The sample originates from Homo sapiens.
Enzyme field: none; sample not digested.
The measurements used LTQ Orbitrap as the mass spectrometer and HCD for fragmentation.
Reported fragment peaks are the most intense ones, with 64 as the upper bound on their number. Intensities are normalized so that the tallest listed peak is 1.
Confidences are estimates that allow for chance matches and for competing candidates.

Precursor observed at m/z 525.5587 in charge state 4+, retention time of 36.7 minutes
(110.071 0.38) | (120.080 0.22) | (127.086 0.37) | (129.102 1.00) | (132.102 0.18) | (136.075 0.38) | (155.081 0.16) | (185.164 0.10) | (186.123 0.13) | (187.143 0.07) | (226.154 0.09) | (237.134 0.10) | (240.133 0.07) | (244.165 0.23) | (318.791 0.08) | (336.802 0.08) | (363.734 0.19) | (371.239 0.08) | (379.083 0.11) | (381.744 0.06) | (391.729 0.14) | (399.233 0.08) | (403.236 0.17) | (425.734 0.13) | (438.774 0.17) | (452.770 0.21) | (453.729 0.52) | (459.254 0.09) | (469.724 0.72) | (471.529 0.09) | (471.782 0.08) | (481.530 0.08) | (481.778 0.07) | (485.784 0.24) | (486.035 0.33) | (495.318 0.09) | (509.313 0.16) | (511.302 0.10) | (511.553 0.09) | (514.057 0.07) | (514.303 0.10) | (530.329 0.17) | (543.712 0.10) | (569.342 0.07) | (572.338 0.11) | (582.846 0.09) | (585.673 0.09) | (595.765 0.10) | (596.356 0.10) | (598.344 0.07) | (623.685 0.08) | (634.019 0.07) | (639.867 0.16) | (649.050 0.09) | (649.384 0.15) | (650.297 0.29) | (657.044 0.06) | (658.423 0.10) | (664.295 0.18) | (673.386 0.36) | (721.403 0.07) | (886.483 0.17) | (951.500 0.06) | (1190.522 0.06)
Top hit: GPGTKKVHVIFNYKGKNVL (confident)
Bond coverage: 14 of 18
Taxon: Homo sapiens
Observed mass: 2098.206 Da
Peak labels:
| m/z | ion |
|---|---|
| 132.10 | y1 +L |
| 530.33 | y5 |
| 658.42 | y6 +K |
| 598.34 | y10++ |
| 399.23 | y10+++ |
| 596.36 | y15+++ |
| 649.05 | y17+++ +GT |
| 511.30 | y18++++ +P |
| 155.08 | b2 +GP |
| 569.34 | b6 |
| 403.24 | b8++ +VH |
| 452.77 | b9++ +V |
| 509.31 | b10++ +I |
| 582.85 | b11++ +F |
| 639.87 | b12++ +N |
| 721.40 | b13++ +Y |
| 585.67 | b16+++ +KGK |
| 623.69 | b17+++ +N |
| 127.09 | a2 |
| 110.07 | imm(H) |
| 120.08 | imm(F) |
| 136.08 | imm(Y) |
| 511.55 | y18++++ isotope |
| 649.38 | y17+++ isotope |